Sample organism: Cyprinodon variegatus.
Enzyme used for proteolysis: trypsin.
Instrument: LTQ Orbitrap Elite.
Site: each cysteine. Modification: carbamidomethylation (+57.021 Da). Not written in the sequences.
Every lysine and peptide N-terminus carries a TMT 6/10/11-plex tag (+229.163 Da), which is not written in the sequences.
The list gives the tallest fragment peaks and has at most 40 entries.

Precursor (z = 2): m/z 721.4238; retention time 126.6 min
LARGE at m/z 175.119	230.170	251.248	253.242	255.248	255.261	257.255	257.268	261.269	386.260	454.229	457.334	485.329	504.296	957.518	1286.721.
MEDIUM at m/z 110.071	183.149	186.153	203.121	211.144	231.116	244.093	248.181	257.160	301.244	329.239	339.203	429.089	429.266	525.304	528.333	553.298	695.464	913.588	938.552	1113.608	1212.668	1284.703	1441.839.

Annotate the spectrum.
m/z 175.12: y1
m/z 504.30: y4
m/z 957.52: y8
m/z 1113.61: y10
m/z 329.24: b1
m/z 386.26: b2
m/z 485.33: b3
m/z 695.46: b5
m/z 938.55: b7
m/z 257.16: y2-NH3
m/z 301.24: a1
m/z 457.33: a3
m/z 1441.84: prec
m/z 339.20: int PLQ
m/z 454.23: int PLQD
m/z 553.30: int PLQDV
m/z 230.17: intact tag

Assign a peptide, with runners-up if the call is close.
VGVPLQDVMVR (very strong, 99%)

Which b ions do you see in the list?
b1, b2, b3, b5 and b7.